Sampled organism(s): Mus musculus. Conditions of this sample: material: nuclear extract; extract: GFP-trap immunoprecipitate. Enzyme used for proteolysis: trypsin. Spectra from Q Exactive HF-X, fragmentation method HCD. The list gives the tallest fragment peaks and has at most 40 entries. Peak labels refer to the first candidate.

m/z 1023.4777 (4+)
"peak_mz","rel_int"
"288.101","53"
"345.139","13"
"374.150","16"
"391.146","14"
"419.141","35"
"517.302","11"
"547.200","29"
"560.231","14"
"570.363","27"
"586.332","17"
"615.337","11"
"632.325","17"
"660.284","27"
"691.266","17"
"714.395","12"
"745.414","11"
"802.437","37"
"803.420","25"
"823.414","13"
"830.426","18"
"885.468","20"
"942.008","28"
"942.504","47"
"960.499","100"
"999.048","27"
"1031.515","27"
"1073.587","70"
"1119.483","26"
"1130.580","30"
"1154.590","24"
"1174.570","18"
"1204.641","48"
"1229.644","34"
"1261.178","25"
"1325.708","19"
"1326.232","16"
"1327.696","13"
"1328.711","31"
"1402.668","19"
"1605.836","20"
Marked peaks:
y4: 517.302
y5: 632.325
y6: 745.414
y7: 802.437
y9: 960.499
y10: 1073.587
y16: 1605.836
y16++: 803.420
b3: 345.139
b5: 560.231
b6: 691.266
b10: 1119.483
y8-H2O: 885.468
y9-H2O: 942.504
internal NMQ: 374.150
Top candidate: TNESQMSNNINMQSYSVEMPTVSTSGSIIGTGIDELQK
Estimated confidence: 0.90
Modifications: none | Chemical formula: C168H276N46O66S3 | Mass error: +0.0 ppm | Explained intensity: 42% | Backbone bonds with an ion: 11 of 37 | Source protein: Zinc finger protein 281 (Znf281, Q99LI5) | Residues: 420-457 | Species: Mus musculus | Neutral mass: 4089.882 Da